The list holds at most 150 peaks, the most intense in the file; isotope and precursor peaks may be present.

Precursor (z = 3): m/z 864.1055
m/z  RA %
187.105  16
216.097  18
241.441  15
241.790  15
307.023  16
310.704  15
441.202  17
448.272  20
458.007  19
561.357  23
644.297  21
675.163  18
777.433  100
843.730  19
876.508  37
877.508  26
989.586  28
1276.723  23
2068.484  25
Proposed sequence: SGAMILDAWESPLDDLVSELSTIK
Probability: 0.90
Other candidates: none
Mods: none
Elemental formula: C114H184N26O40S
Calculated mass: 2589.2884 Da
Mass error: +2.4 ppm
Intensity explained: 57%
Bonds covered: 6 of 23
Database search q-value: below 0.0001
Measured neutral mass: 2589.295 Da
Residues whose order the peaks leave open: S1-A3, M4-D15, S18-E19, S21-K24
Interpreted peaks:
- 777.433: y7+
- 876.508: y8+
- 989.586: y9+
- 877.508: y8+ M+1
- 561.357: y5+
- 448.272: y4+
- 216.097: b3+
- 187.105: internal VS

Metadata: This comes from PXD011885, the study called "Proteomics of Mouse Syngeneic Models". The biological material was derived from Mus musculus. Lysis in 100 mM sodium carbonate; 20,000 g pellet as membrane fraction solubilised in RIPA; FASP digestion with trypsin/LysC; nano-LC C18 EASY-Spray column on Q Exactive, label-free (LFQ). The sample: strain: MC38; tumor type: colorectal cancer; extract: membrane-enriched fraction. Digestion was done with trypsin. Instrument: Q Exactive, HCD.